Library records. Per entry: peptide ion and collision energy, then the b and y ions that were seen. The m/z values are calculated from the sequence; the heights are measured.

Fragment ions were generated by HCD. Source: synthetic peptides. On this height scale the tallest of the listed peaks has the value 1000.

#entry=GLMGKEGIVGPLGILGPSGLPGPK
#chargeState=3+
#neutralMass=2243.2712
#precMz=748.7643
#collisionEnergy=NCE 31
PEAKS
147.113 | 130 y1
171.113 | 147 b2
244.138 | 23 b5^2
244.166 | 112 y2
256.166 | 16 y5^2
301.187 | 61 y3
302.153 | 30 b3
359.175 | 30 b4
376.719 | 375 y8^2
398.240 | 731 y4
405.229 | 63 y9^2
461.771 | 38 y10^2
471.758 | 63 b10^2
487.270 | 32 b5
511.324 | 31 y5
520.284 | 88 b11^2
568.345 | 93 y6
576.826 | 56 b12^2
605.337 | 143 b13^2
616.312 | 78 b6
651.893 | 17 y14^2
655.377 | 94 y7
661.879 | 39 b14^2
673.334 | 27 b7
752.430 | 561 y8
786.418 | 107 b8
809.452 | 1000 y9
885.486 | 148 b9
922.536 | 389 y10
942.508 | 195 b10
1035.620 | 43 y11
1092.641 | 95 y12
1152.645 | 27 b12
1209.666 | 183 b13
1322.750 | 59 b14
1492.856 | 27 b16

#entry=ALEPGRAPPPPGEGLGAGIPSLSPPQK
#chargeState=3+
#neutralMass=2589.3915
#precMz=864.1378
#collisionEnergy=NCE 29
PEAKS
185.128 | 98 b2
314.171 | 51 b3
372.224 | 39 y3
396.722 | 66 b8^2
427.243 | 153 y8^2
445.248 | 119 b9^2
469.277 | 571 y4
493.775 | 93 b10^2
542.301 | 16 b11^2
556.309 | 100 y5
570.812 | 20 b12^2
576.325 | 10 y12^2
624.346 | 48 b6
635.333 | 46 b13^2
663.844 | 229 b14^2
669.393 | 30 y6
695.383 | 139 b7
720.386 | 130 b15^2
748.896 | 234 b16^2
756.425 | 41 y7
784.415 | 174 b17^2
792.436 | 64 b8
812.926 | 248 b18^2
851.462 | 26 y18^2
853.478 | 1000 y8
869.468 | 106 b19^2
889.489 | 52 b9
899.989 | 16 y19^2
948.515 | 23 y20^2
966.562 | 45 y9
986.542 | 19 b10
1023.583 | 231 y10
1062.084 | 18 y22^2
1094.620 | 59 y11
1139.121 | 39 y24^2
1140.616 | 31 b12
1151.642 | 187 y12
1269.659 | 56 b13
1321.747 | 18 y14
1326.680 | 74 b14
1439.764 | 13 b15
1604.864 | 15 y17
1737.928 | 17 b19

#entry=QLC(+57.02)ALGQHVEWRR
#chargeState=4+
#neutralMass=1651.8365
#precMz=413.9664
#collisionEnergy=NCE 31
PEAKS
175.119 | 161 y1
242.150 | 33 b2
259.153 | 200 y3^2
294.828 | 38 y6^3
323.675 | 33 y4^2
356.521 | 114 y8^3
373.209 | 122 y5^2
394.216 | 133 y9^3
417.895 | 38 y10^3
441.738 | 292 y6^2
471.239 | 38 y11^3
505.768 | 82 y7^2
534.278 | 1000 y8^2
590.820 | 387 y9^2
626.339 | 210 y10^2
646.342 | 19 y4
706.354 | 47 y11^2
745.410 | 15 y5

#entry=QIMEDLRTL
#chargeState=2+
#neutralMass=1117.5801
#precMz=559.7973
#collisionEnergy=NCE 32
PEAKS
132.102 | 71 y1
233.150 | 29 y2
242.150 | 90 b2
389.251 | 93 y3
494.250 | 55 b8^2
502.335 | 548 y4
617.362 | 298 y5
746.404 | 411 y6
877.445 | 1000 y7
990.529 | 67 y8

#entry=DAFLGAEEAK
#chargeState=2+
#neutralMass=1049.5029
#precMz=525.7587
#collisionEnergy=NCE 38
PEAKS
147.113 | 198 y1
187.071 | 344 b2
218.150 | 287 y2
334.140 | 283 b3
347.193 | 137 y3
476.235 | 95 y4
547.272 | 100 y5
604.294 | 1000 y6
717.378 | 472 y7
864.446 | 119 y8

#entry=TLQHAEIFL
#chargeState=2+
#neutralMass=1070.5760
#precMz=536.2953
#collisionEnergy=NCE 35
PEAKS
132.102 | 411 y1
215.139 | 46 b2
279.170 | 323 y2
340.672 | 17 b6^2
343.198 | 24 b3
480.257 | 115 b4
551.294 | 296 b5
680.336 | 1000 b6
793.420 | 543 b7
940.489 | 82 b8

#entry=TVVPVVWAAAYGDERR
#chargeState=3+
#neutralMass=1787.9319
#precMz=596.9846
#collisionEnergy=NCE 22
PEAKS
166.114 | 2 y2^2
201.123 | 282 b2
230.635 | 2 y3^2
300.192 | 122 b3
331.220 | 2 y2
460.263 | 4 y3
504.746 | 5 y9^2
597.786 | 28 y10^2
647.320 | 21 y11^2
696.855 | 20 y12^2
745.381 | 1000 y13^2
794.915 | 522 y14^2
844.449 | 8 y15^2

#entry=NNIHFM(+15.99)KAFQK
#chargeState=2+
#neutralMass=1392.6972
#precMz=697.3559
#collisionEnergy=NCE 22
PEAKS
147.113 | 284 y1
229.093 | 675 b2
275.171 | 241 y2
342.177 | 331 b3
526.771 | 314 y8^2
583.313 | 731 y9^2
624.303 | 1000 b10^2
901.435 | 225 b7
915.476 | 300 y7
1052.535 | 940 y8
1119.540 | 288 b9

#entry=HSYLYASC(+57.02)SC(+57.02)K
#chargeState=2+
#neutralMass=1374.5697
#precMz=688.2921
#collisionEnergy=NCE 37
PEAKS
147.113 | 186 y1
225.098 | 1000 b2
307.143 | 475 y2
368.177 | 38 b6^2
388.162 | 321 b3
394.175 | 393 y3
501.246 | 188 b4
554.206 | 288 y4
641.238 | 512 y5
664.309 | 139 b5
712.275 | 362 y6
735.346 | 91 b6
822.378 | 34 b7
875.339 | 321 y7
988.423 | 151 y8
1151.486 | 126 y9
1238.518 | 153 y10